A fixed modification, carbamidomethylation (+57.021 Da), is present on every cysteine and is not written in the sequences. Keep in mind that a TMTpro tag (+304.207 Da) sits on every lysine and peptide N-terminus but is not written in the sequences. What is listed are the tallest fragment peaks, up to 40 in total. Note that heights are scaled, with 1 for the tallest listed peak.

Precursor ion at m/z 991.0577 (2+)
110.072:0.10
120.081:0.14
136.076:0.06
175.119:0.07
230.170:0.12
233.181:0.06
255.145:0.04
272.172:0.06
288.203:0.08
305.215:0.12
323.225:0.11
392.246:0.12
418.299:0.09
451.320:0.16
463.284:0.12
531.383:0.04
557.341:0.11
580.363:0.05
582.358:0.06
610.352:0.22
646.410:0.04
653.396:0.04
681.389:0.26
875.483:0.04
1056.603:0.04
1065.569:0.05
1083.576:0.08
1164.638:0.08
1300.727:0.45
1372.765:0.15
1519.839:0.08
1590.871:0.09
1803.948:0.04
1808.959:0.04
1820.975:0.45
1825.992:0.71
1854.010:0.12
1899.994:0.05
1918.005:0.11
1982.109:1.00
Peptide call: SAFAPFGTVLEATLPR (99%)
Modified residues: only the fixed ones | Formula: C86[13C]7H146N20[15N]2O25 | Monoisotopic mass: 1980.1005 Da | Explained intensity: 35% | Cleavages seen: 9 of 15 | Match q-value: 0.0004 | Protein: RNA-binding protein 28-like (LOC103063616, A0A9F5J1J1) | Location: 62-77 | Neutral mass: 1980.101 Da | Order taken from the database: P5-F6, G7-T8, V9-E11, A12-L14
What each peak is: 120.081 -> immonium F, 175.119 -> y1, 255.145 -> y2-NH3, 272.172 -> y2, 305.215 -> intact tag, 392.246 -> b1, 463.284 -> b2, 557.341 -> y5, 582.358 -> a3, 610.352 -> b3, 653.396 -> a4, 681.389 -> b4, 1056.603 -> y10, 1065.569 -> b8-H2O, 1083.576 -> b8, 1164.638 -> b9-H2O, 1300.727 -> y12

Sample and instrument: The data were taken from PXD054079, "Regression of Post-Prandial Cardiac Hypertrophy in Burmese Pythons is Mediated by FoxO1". Organism(s): Python bivittatus. The sample: material: heart ventricle tissue; mixed: pooled feeding timepoints (TMT multiplex). Digestion enzyme: trypsin. Instrument of acquisition: Q Exactive HF-X. Charge deconvolution was applied to those fragments whose charge was readable.